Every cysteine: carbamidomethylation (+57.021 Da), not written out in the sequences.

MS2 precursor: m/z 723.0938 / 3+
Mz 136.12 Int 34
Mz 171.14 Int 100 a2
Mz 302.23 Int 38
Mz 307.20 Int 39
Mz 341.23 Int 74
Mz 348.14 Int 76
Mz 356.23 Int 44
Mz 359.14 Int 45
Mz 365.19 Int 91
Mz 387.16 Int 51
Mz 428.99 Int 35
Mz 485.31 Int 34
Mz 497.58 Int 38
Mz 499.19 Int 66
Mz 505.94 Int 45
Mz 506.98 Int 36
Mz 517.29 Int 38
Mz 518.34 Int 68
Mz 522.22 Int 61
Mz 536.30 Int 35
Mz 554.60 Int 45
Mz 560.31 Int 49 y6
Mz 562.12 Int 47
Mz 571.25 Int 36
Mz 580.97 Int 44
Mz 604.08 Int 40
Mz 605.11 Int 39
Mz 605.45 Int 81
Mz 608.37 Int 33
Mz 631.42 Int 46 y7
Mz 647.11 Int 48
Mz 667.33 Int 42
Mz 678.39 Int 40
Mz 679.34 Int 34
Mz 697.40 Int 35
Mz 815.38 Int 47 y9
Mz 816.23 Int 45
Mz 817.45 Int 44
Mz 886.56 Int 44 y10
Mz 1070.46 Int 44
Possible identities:
  VVLGLSGGIDSALVAAIATAALGK: 60%
  anything else: 40%
Precursor neutral mass: 2166.260 Da

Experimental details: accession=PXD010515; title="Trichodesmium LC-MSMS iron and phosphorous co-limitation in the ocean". Taxonomy: Trichodesmium erythraeum IMS101. Experimental condition: strain: IMS101. Cleavage enzyme: trypsin. Tandem mass spectra were obtained on Orbitrap Fusion. Fragment tolerance: 0.5 m/z.